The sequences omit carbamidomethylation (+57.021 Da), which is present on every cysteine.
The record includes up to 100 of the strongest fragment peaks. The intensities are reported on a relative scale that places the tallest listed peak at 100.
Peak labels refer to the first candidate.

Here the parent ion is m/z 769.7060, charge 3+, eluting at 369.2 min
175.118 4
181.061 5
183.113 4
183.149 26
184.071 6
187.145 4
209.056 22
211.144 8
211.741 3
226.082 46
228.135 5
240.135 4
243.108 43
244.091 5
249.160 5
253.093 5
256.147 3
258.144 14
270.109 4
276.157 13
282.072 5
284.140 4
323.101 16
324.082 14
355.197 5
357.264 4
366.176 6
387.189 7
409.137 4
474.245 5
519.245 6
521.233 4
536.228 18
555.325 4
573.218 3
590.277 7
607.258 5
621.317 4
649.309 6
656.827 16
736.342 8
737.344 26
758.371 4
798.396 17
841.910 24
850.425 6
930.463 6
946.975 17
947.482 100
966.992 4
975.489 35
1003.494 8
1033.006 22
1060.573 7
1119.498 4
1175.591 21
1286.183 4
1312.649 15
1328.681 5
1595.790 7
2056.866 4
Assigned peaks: 276.157 [y2], 519.245 [y4], 590.277 [y5], 737.344 [y6], 850.425 [y7], 947.482 [y8], 474.245 [y8^2], 1060.573 [y9], 1175.591 [y10], 1312.649 [y11], 656.827 [y11^2], 1595.790 [y13], 798.396 [y13^2], 841.910 [y14^2], 946.975 [y16^2], 975.489 [y17^2], 1033.006 [y18^2], 243.108 [b2], 258.144 [y2-H2O], 387.189 [y3-H2O], 930.463 [y8-NH3], 226.082 [b2-NH3], 183.149 [int. PI-CO], 211.144 [int. PI], 244.091 [int. QD], 253.093 [int. HD], 270.109 [int. DGP], 284.140 [int. PW], 355.197 [int. GPIS], 366.176 [int. HDI], 536.228 [int. PWHD], 649.309 [int. PWHDI]
Assignment: NQDGPISPWHDIPLFANEEK - firm
Mods: none | Monoisotopic mass: 2306.0968 Da | Mass error: -0.3 ppm | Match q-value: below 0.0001 | Neutral mass: 2306.096 Da | Order not shown by the fragments: N1-Q2, P5-I6, P8-W9, N17-E18, E19-K20

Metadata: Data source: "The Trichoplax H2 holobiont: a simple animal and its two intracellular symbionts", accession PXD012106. The sample material stems from Trichoplax sp. H2. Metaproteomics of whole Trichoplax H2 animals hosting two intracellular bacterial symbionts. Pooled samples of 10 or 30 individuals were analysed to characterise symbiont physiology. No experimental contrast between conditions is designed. Proteolysis: trypsin. The instrument was Q Exactive, and the fragmentation method was HCD.